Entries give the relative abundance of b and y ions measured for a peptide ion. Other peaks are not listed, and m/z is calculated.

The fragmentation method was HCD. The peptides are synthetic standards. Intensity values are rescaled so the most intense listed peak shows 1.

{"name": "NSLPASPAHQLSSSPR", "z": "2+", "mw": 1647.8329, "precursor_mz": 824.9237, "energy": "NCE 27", "data": [[202.082, 0.119, "b2"], [272.172, 0.021, "y2"], [315.166, 0.187, "b3"], [359.204, 0.011, "y3"], [412.219, 0.012, "b4"], [446.236, 0.016, "y4"], [483.256, 0.016, "b5"], [533.268, 0.039, "y5"], [540.283, 0.047, "y10 2+"], [570.288, 0.024, "b6"], [583.799, 0.078, "y11 2+"], [646.352, 0.033, "y6"], [667.844, 1.000, "y13 2+"], [724.386, 0.132, "y14 2+"], [767.902, 0.030, "y15 2+"], [774.410, 0.030, "y7"], [875.437, 0.017, "b9"], [911.469, 0.043, "y8"], [982.506, 0.017, "y9"], [1003.496, 0.019, "b10"], [1079.559, 0.268, "y10"], [1116.580, 0.016, "b11"], [1166.591, 0.072, "y11"], [1237.628, 0.049, "y12"], [1290.644, 0.012, "b13"], [1334.681, 0.535, "y13"], [1377.676, 0.009, "b14"]]}

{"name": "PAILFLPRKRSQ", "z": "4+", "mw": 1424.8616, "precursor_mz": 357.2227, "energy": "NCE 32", "data": [[147.076, 0.069, "y1"], [169.097, 0.648, "b2"], [234.108, 0.015, "y2"], [282.181, 0.579, "b3"], [337.706, 0.022, "y5 2+"], [386.233, 1.000, "y6 2+"], [390.210, 0.013, "y3"], [395.265, 0.195, "b4"], [442.775, 0.367, "y7 2+"], [516.309, 0.290, "y8 2+"], [518.305, 0.098, "y4"], [542.334, 0.026, "b5"], [572.851, 0.165, "y9 2+"], [629.393, 0.012, "y10 2+"], [771.458, 0.008, "y6"]]}

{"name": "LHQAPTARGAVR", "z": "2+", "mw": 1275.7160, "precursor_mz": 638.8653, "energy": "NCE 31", "data": [[175.119, 0.750, "y1"], [251.150, 1.000, "b2"], [379.209, 0.560, "b3"], [402.246, 0.087, "y4"], [414.246, 0.070, "y8 2+"], [449.764, 0.068, "y9 2+"], [450.246, 0.232, "b4"], [513.794, 0.224, "y10 2+"], [582.323, 0.465, "y11 2+"], [827.485, 0.268, "y8"], [875.485, 0.066, "b8"], [898.522, 0.156, "y9"], [1026.580, 0.280, "y10"], [1102.612, 0.538, "b11"]]}

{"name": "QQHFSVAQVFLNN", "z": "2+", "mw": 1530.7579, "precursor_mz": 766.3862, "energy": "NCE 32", "data": [[133.061, 0.092, "y1"], [247.104, 0.286, "y2"], [360.188, 0.125, "y3"], [394.183, 0.119, "b3"], [399.698, 0.131, "b7 2+"], [463.728, 1.000, "b8 2+"], [507.256, 0.050, "y4"], [513.262, 0.421, "b9 2+"], [541.252, 0.121, "b4"], [628.284, 0.093, "b5"], [727.352, 0.185, "b6"], [798.389, 0.300, "b7"], [926.448, 0.583, "b8"], [1025.516, 0.507, "b9"], [1172.585, 0.193, "b10"], [1285.669, 0.063, "b11"]]}

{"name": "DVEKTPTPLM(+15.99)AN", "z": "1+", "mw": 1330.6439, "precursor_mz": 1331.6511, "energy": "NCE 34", "data": [[133.061, 0.014, "y1"], [215.103, 0.101, "b2"], [344.145, 0.133, "b3"], [351.133, 0.169, "y3"], [464.217, 0.029, "y4"], [472.240, 0.151, "b4"], [561.270, 1.000, "y5"], [573.288, 0.560, "b5"], [662.318, 0.071, "y6"], [670.341, 0.091, "b6"], [759.371, 0.618, "y7"], [771.388, 0.216, "b7"], [860.418, 0.177, "y8"], [981.525, 0.058, "b9"], [988.513, 0.050, "y9"], [1117.556, 0.046, "y10"], [1128.561, 0.019, "b10"], [1199.598, 0.036, "b11"], [1216.624, 0.020, "y11"]]}

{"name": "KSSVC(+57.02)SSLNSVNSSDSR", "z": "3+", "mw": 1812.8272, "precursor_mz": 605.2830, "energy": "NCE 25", "data": [[175.119, 0.006, "y1"], [216.134, 0.007, "b2"], [262.151, 0.111, "y2"], [276.125, 0.003, "y5 2+"], [281.636, 0.005, "b5 2+"], [303.166, 0.004, "b3"], [325.152, 0.002, "b6 2+"], [333.146, 0.044, "y6 2+"], [368.668, 0.013, "b7 2+"], [377.178, 0.029, "y3"], [382.680, 0.026, "y7 2+"], [402.235, 0.046, "b4"], [425.210, 0.011, "b8 2+"], [426.196, 0.019, "y8 2+"], [464.210, 0.103, "y4"], [482.232, 0.061, "b9 2+"], [483.218, 0.028, "y9 2+"], [525.748, 0.264, "b10 2+"], [539.760, 0.007, "y10 2+"], [551.242, 0.234, "y5"], [562.265, 0.041, "b5"], [575.282, 0.020, "b11 2+"], [583.276, 0.003, "y11 2+"], [626.792, 0.004, "y12 2+"], [632.304, 0.013, "b12 2+"], [649.297, 0.016, "b6"], [665.285, 1.000, "y6"], [675.820, 0.027, "b13 2+"], [706.807, 0.006, "y13 2+"], [719.336, 0.014, "b14 2+"], [736.329, 0.083, "b7"], [756.341, 0.001, "y14 2+"], [764.353, 0.099, "y7"], [776.849, 0.002, "b15 2+"], [849.413, 0.117, "b8"], [851.385, 0.082, "y8"], [963.456, 0.070, "b9"], [965.428, 0.059, "y9"], [1050.488, 0.114, "b10"], [1078.512, 0.004, "y10"], [1149.557, 0.035, "b11"], [1165.544, 0.002, "y11"], [1252.576, 0.001, "y12"], [1263.600, 0.002, "b12"]]}

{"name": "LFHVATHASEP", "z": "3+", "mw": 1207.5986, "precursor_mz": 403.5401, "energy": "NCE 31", "data": [[116.071, 1.000, "y1"], [261.160, 0.038, "b2"], [335.190, 0.005, "b6 2+"], [398.219, 0.268, "b3"], [403.719, 0.241, "b7 2+"], [439.238, 0.101, "b8 2+"], [482.754, 0.050, "b9 2+"], [497.287, 0.046, "b4"], [547.275, 0.023, "b10 2+"], [568.324, 0.037, "b5"], [669.372, 0.060, "b6"], [806.431, 0.013, "b7"]]}

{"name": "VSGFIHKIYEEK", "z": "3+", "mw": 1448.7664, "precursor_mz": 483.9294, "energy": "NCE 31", "data": [[147.113, 0.296, "y1"], [187.108, 0.161, "b2"], [244.129, 0.034, "b3"], [276.155, 0.214, "y2"], [473.753, 0.186, "y7 2+"], [530.295, 0.111, "y8 2+"], [568.261, 0.102, "y4"], [603.830, 0.053, "y9 2+"], [632.340, 0.475, "y10 2+"], [652.338, 0.044, "b11 2+"], [675.856, 1.000, "y11 2+"], [681.345, 0.145, "y5"], [809.440, 0.134, "y6"], [946.499, 0.161, "y7"]]}

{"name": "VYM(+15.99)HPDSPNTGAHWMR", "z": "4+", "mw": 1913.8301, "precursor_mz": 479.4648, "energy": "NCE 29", "data": [[175.119, 0.096, "y1"], [263.139, 0.029, "b2"], [306.159, 0.070, "y2"], [315.152, 0.241, "y4 2+"], [350.671, 0.028, "y5 2+"], [357.171, 0.024, "y9 3+"], [379.182, 0.063, "y6 2+"], [429.706, 0.118, "y7 2+"], [456.875, 0.134, "y12 3+"], [486.727, 0.033, "y8 2+"], [492.239, 0.276, "y3"], [502.562, 0.427, "y13 3+"], [535.253, 0.275, "y9 2+"], [551.573, 0.271, "y14 3+"], [578.769, 0.322, "y10 2+"], [605.928, 0.546, "y15 3+"], [629.298, 0.204, "y4"], [636.283, 0.098, "y11 2+"], [684.809, 1.000, "y12 2+"], [700.335, 0.100, "y5"], [753.339, 0.158, "y13 2+"], [757.356, 0.250, "y6"], [858.404, 0.140, "y7"], [972.447, 0.070, "y8"], [1069.500, 0.083, "y9"], [1156.532, 0.054, "y10"]]}

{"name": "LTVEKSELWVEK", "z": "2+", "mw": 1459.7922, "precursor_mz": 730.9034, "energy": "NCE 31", "data": [[147.113, 0.496, "y1"], [215.139, 0.575, "b2"], [276.155, 0.514, "y2"], [375.224, 0.311, "y3"], [443.250, 0.230, "b4"], [509.782, 0.096, "y8 2+"], [561.303, 0.423, "y4"], [574.303, 0.224, "y9 2+"], [623.838, 0.615, "y10 2+"], [674.361, 0.871, "y11 2+"], [787.420, 0.237, "b7"], [803.430, 0.101, "y6"], [890.462, 1.000, "y7"], [900.504, 0.111, "b8"], [1018.557, 0.667, "y8"], [1086.583, 0.238, "b9"], [1147.599, 0.649, "y9"], [1246.668, 0.131, "y10"]]}

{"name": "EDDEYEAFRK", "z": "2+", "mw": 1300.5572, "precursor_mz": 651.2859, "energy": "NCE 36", "data": [[147.113, 0.045, "y1"], [245.077, 0.486, "b2"], [303.214, 0.151, "y2"], [360.104, 0.229, "b3"], [407.216, 0.061, "y6 2+"], [450.282, 0.236, "y3"], [471.738, 0.043, "y7 2+"], [489.146, 0.071, "b4"], [521.319, 0.844, "y4"], [529.251, 0.058, "y8 2+"], [586.765, 0.036, "y9 2+"], [650.362, 1.000, "y5"], [652.210, 0.009, "b5"], [813.425, 0.920, "y6"], [942.468, 0.262, "y7"], [1057.495, 0.274, "y8"], [1155.459, 0.038, "b9"], [1172.522, 0.090, "y9"]]}

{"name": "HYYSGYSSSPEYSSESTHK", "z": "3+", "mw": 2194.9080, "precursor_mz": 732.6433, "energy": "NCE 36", "data": [[147.113, 0.095, "y1"], [284.172, 0.496, "y2"], [301.130, 0.885, "b2"], [385.219, 0.187, "y3"], [386.158, 0.052, "b6 2+"], [429.674, 0.114, "b7 2+"], [464.193, 0.313, "b3"], [469.714, 0.028, "y8 2+"], [472.251, 0.364, "y4"], [534.236, 0.051, "y9 2+"], [551.225, 0.145, "b4"], [582.762, 0.327, "y10 2+"], [601.294, 0.154, "y5"], [608.246, 1.000, "b5"], [688.326, 0.394, "y6"], [771.310, 0.667, "b6"], [775.358, 0.846, "y7"], [858.342, 0.253, "b7"], [938.421, 0.947, "y8"], [945.374, 0.102, "b8"], [1032.406, 0.212, "b9"], [1067.464, 0.427, "y9"], [1129.458, 0.027, "b10"], [1164.517, 0.753, "y10"], [1251.549, 0.065, "y11"], [1258.501, 0.113, "b11"], [1338.581, 0.059, "y12"], [1425.613, 0.028, "y13"]]}

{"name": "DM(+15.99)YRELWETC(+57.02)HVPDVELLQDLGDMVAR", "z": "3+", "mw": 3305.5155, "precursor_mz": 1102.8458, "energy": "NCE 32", "data": [[175.119, 0.108, "y1"], [246.156, 0.073, "y2"], [476.265, 0.250, "y4"], [570.245, 0.066, "b8 2+"], [591.292, 0.038, "y5"], [648.313, 0.089, "y6"], [761.397, 0.279, "y7"], [769.314, 0.910, "b11 2+"], [818.848, 0.644, "b12 2+"], [824.361, 0.095, "b6"], [835.925, 0.112, "y15 2+"], [876.424, 0.180, "y8"], [924.888, 0.113, "b14 2+"], [1004.483, 0.281, "y9"], [1010.440, 0.093, "b7"], [1038.943, 0.090, "b16 2+"], [1095.485, 0.071, "b17 2+"], [1117.567, 0.203, "y10"], [1139.483, 0.107, "b8"], [1230.651, 0.146, "y11"], [1240.530, 0.080, "b9"], [1273.570, 0.062, "b20 2+"], [1359.694, 0.144, "y12"], [1400.561, 0.309, "b10"], [1458.762, 0.162, "y13"], [1636.688, 0.092, "b12"], [1670.842, 1.000, "y15"]]}

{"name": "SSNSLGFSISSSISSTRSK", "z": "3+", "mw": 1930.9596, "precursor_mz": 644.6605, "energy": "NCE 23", "data": [[147.113, 0.009, "y1"], [175.071, 0.091, "b2"], [289.114, 0.023, "b3"], [376.146, 0.089, "b4"], [433.241, 0.004, "y8 2+"], [476.757, 0.003, "y9 2+"], [489.230, 0.068, "b5"], [520.273, 0.017, "y10 2+"], [546.252, 0.012, "b6"], [576.815, 0.024, "y11 2+"], [620.331, 0.097, "y12 2+"], [665.358, 0.027, "y6"], [693.865, 0.117, "y13 2+"], [722.376, 1.000, "y14 2+"], [778.918, 0.306, "y15 2+"], [822.434, 0.269, "y16 2+"], [865.474, 0.005, "y8"], [879.455, 0.262, "y17 2+"], [893.434, 0.005, "b18 2+"], [893.436, 0.005, "b9"], [922.971, 0.014, "y18 2+"], [952.506, 0.011, "y9"], [1039.538, 0.013, "y10"]]}